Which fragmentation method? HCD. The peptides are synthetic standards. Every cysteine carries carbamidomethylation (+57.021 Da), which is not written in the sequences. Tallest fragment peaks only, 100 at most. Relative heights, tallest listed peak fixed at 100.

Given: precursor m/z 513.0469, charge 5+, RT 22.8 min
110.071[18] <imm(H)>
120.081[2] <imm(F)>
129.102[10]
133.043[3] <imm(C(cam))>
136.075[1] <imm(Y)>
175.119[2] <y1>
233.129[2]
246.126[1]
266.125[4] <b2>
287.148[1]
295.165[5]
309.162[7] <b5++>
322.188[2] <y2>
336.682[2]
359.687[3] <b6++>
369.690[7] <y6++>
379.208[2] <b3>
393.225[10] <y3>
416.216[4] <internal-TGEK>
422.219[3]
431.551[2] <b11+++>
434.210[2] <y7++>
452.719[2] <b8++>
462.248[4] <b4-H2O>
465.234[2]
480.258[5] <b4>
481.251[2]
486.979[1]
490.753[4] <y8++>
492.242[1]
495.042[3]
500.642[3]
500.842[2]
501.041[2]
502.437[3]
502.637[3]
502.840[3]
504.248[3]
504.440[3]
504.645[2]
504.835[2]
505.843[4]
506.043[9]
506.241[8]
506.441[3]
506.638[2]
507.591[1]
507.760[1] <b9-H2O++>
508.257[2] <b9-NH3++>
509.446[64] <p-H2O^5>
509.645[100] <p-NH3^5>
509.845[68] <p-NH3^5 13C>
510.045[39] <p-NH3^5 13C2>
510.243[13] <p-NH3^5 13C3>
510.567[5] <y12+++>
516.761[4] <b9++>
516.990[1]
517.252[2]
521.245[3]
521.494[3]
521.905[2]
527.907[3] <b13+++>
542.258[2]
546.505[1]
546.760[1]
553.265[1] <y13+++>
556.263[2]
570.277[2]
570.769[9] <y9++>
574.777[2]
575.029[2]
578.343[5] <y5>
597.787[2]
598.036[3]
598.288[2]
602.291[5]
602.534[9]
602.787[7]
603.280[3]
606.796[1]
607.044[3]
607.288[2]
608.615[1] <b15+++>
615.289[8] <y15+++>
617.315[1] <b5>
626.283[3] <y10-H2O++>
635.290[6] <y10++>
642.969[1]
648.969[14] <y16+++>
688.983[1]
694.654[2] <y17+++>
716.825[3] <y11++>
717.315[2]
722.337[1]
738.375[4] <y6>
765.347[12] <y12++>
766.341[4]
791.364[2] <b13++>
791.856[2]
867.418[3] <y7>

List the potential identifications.
HQITHTGEKPYECIECGKAFR
Conf.: 0.99
Not ruled out: n/a

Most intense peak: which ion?
mz=509.645; ion=p-NH3^5; description=the whole peptide after loss of ammonia